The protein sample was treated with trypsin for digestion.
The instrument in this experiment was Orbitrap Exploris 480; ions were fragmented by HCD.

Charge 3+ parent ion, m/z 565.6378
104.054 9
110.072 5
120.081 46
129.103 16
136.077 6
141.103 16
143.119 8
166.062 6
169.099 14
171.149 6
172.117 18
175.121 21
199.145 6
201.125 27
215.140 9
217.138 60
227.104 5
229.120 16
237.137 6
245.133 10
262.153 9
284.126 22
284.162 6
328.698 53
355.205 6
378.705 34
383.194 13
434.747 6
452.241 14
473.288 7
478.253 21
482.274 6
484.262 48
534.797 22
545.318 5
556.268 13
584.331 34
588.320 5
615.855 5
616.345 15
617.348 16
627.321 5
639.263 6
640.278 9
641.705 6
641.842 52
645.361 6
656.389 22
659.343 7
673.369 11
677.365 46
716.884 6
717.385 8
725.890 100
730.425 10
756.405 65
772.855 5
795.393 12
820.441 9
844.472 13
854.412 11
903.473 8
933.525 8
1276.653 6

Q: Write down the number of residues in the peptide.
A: 15 residues.

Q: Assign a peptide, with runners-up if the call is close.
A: {"MIPADVLSPDPLRDR": "99%"}

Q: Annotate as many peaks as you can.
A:
175.121: y1
656.389: y5
328.698: y5++
478.253: y8++
534.797: y9++
584.331: y10++
641.842: y11++
677.365: y12++
725.890: y13++
484.262: y13+++
245.133: b2
627.321: b6
716.884: y13-H2O++
217.138: a2
141.103: internal PA-CO
169.099: internal PA
201.125: internal LS
284.126: internal PAD
383.194: internal PADV
482.274: internal DPLR
104.054: Imm-M
717.385: y13-H2O++ 13C
Probably co-isolated: VVIFGVVNER, charge 2, m/z 566.34; its peaks: b2 199.145, y5 616.345, y6 673.369, y7 820.441, y8 933.525